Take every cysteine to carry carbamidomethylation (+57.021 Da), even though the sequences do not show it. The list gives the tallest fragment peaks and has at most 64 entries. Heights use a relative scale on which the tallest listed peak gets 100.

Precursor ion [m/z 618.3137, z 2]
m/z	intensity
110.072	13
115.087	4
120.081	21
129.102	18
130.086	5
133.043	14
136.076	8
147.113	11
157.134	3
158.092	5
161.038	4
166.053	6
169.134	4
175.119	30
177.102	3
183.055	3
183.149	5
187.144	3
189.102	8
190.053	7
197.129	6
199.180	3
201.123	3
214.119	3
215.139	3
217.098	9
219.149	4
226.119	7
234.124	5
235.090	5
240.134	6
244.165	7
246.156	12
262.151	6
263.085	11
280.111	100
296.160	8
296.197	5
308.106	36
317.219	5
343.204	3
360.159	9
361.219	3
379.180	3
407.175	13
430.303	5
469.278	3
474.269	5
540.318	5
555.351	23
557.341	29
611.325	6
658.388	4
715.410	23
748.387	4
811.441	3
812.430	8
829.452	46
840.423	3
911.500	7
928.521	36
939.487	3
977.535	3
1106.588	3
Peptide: CFVNGTPVVSR [firm, 99%]
Elemental formula: C53H86N16O16S
Calculated mass: 1234.6128 Da
Precursor mass error: +0.0 ppm
Intensity explained: 61%
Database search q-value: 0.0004
Measured neutral mass: 1234.613 Da
Order not fixed by the main ion series: C1-F2, P7-V8
Peak assignments: 280.111 [a2] | 829.452 [y8] | 308.106 [b2] | 928.521 [y9] | 175.119 [y1] | 557.341 [y5] | 715.410 [y7] | 120.081 [Imm-F] | 133.043 [a1] | 407.175 [b3] | 812.430 [y8-17] | 911.500 [y9-17] | 197.129 [internal PV] | 262.151 [y2] | 158.092 [y1-17] | 540.318 [y5-17] | 296.197 [internal PVV] | 658.388 [y6] | 169.134 [internal PV-28] | 214.119 [internal VN] | 811.441 [y8-18] | 361.219 [y3] | 379.180 [a3]

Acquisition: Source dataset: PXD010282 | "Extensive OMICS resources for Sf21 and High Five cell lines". The study's record names Spodoptera frugiperda and Trichoplusia ni. Sample conditions: strain: Sf21; material: cells; extract: tryptic peptides, high pH reversed-phase prefractionated; method: MaxQuant Andromeda peak list, HCD FTMS. The protease here was trypsin. The peak lists were processed by MaxQuant, which moves fragments of known charge to their 1+ m/z.